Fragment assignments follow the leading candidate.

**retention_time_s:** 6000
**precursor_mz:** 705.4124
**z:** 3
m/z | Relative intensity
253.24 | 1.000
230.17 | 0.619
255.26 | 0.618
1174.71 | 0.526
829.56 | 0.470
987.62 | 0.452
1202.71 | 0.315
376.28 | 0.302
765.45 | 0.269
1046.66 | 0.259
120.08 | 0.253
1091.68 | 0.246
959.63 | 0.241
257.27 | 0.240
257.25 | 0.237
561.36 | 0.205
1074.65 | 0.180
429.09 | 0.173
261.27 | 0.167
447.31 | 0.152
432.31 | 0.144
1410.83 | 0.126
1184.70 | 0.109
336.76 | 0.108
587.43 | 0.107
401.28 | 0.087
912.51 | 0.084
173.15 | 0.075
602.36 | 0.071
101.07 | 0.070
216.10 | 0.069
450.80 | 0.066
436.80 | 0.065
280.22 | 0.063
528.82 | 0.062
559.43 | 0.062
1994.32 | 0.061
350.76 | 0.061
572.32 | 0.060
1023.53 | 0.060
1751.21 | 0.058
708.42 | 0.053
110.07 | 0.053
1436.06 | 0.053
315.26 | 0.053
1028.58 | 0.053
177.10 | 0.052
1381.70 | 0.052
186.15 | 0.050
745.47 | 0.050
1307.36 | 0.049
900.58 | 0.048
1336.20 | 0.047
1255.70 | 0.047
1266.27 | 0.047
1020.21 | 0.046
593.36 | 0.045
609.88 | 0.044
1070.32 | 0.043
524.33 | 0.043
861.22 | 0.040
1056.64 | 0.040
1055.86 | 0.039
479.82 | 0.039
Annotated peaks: 376.28 -> y1, 447.31 -> y2, 561.36 -> y3, 708.42 -> y4, 765.45 -> y5, 912.51 -> y6, 587.43 -> b1, 350.76 -> b2 2+, 829.56 -> b3, 900.58 -> b4, 450.80 -> b4 2+, 987.62 -> b5, 1074.65 -> b6, 1202.71 -> b7, 1056.64 -> b6-H2O, 528.82 -> b6-H2O 2+, 1184.70 -> b7-H2O, 559.43 -> a1, 959.63 -> a5, 1046.66 -> a6, 1174.71 -> a7, 101.07 -> Imm-Q, 120.08 -> Imm-F, 230.17 -> cleaved tag
Top hit: (+229.16)-K(+229.16)IEASSQFGFNAK(+229.16)
Confidence: firm
Modifications: a TMT 6/10/11-plex tag on the N-terminus, a TMT 6/10/11-plex tag on K1 and a TMT 6/10/11-plex tag on K13 | Monoisotopic mass: 2113.2140 Da | Mass error: +0.6 ppm | Matched intensity: 52% | Backbone bonds with an ion: 12 of 12 | Protein: Apolipoprotein Bb, tandem duplicate 2 (A0A3Q2C8H7)

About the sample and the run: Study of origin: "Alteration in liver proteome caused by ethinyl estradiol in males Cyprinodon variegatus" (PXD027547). The sample analysed here came from Cyprinodon variegatus. The study asks how the synthetic estrogen ethinyl estradiol changes the liver proteome of adult male sheepshead minnow. Fish were exposed to 100 ng/L ethinyl estradiol or a DMSO solvent control for 7 days. Five pools per treatment, each of three fish, were labelled in one TMT10-plex set and split into 8 fractions. Experimental condition: run type: fraction series; material: liver; sex: male; TMT mix: 5 ethinyl estradiol 100 ng/L pools and 5 solvent control (DMSO) pools; time: 7 days exposure. Peptides were produced with trypsin as the protease. The instrument used was LTQ Orbitrap Elite.